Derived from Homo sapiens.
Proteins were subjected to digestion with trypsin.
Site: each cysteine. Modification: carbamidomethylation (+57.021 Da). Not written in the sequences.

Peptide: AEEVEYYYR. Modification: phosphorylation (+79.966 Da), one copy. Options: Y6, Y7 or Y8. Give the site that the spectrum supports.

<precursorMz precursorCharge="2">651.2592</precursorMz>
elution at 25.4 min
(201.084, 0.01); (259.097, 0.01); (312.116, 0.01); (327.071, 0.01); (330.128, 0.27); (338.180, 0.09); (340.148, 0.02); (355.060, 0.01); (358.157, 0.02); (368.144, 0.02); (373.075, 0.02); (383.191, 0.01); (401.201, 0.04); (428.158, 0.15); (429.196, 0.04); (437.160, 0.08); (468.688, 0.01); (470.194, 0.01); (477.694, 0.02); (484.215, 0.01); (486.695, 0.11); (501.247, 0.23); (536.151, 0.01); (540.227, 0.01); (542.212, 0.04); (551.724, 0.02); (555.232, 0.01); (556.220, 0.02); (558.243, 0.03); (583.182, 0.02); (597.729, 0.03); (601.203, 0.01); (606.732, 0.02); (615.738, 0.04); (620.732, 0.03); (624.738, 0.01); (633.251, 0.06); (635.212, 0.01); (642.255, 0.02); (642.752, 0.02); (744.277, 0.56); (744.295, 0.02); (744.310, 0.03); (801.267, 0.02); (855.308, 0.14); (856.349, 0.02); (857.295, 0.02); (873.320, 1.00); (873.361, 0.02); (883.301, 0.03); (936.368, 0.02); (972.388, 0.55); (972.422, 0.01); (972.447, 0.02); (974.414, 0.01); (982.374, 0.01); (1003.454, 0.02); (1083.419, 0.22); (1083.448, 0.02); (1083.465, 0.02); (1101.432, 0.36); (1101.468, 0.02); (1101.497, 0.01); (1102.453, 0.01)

Y6, not Y7, is consistent with y3 at 501.247 and b6 at 801.267. Localization to Y6 is in line with y2 at 338.180, y3 at 501.247 and b6 at 801.267; localization to Y8 is not. So it is Y6: AEEVEY[+79.9663]YYR.

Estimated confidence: near certain
What each peak is:
y5	873.320
y4	744.277
y6	972.388
y7	1101.432
b3	330.128
y3	501.247
y7-H2O	1083.419
y5-H2O^2	428.158
y5-H2O	855.308
y6^2	486.695
y2	338.180
y5^2	437.160
y7-H2O^2	542.212
y8^2	615.738
a4	401.201
b4	429.196
b5	558.243
y6-H2O^2	477.694
y8-H2O^2	606.732
b6	801.267
precursor-NH3^2	642.752
precursor-H2O^2	642.255
b5-H2O	540.227
b3-H2O	312.116
b2	201.084
y3-NH3	484.215
VEY[+79.9663]Y internal	635.212